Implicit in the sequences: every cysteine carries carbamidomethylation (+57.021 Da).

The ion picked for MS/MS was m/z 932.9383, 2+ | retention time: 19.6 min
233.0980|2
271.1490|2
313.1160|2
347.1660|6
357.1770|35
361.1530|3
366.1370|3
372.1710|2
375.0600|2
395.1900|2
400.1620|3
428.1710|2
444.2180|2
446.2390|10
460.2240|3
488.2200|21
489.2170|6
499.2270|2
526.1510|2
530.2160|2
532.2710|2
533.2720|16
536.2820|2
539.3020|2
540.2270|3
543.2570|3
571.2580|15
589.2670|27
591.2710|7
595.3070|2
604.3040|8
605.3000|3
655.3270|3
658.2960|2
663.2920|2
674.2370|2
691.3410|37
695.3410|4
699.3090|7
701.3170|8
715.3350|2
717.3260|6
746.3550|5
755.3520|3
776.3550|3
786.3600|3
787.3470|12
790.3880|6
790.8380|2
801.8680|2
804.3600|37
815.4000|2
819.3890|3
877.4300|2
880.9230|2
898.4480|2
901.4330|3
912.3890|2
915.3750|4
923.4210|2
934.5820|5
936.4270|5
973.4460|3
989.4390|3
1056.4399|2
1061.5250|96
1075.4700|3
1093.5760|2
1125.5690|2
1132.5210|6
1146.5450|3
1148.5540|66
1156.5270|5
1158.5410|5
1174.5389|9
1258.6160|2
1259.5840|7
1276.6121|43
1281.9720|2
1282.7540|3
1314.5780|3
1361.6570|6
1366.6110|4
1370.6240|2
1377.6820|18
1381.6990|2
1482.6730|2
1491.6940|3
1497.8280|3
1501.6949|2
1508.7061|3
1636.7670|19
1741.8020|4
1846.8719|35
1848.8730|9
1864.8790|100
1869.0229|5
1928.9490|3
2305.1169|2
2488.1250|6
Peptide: DIQMTQSPSSVSASVGDR (99%)
Chemical formula: C74H125N23O31S
Precursor error: -0.6 ppm
Peptide ends: one end was not made by the enzyme
Order not fixed by the main ion series: D1-I2, P8-S9, G16-R18
Annotation:
  233.10 internal MT
  347.17 y3
  357.18 b3
  361.15 internal QMT
  446.24 y4
  460.22 a4
  488.22 b4
  489.22 internal QMTQ
  533.27 y5
  571.26 b5-H2O
  589.27 b5
  604.30 y6
  691.34 y7
  699.31 b6-H2O
  717.33 b6
  746.36 y15-NH3++
  786.36 b7-H2O
  804.36 b7
  877.43 y9
  1061.53 y11
  1075.47 b10
  1146.55 a11
  1148.55 y12
  1156.53 b11-H2O
  1174.54 b11
  1258.62 y13-H2O
  1259.58 y13-NH3
  1276.61 y13
  1314.58 b13-H2O
  1377.68 y14
  1491.69 y15-NH3
  1501.69 b15-NH3
  1508.71 y15
  1636.77 y16
  1864.88 p

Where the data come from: Origin (species): Homo sapiens. The protein sample was treated with trypsin for digestion. The instrument used was maXis.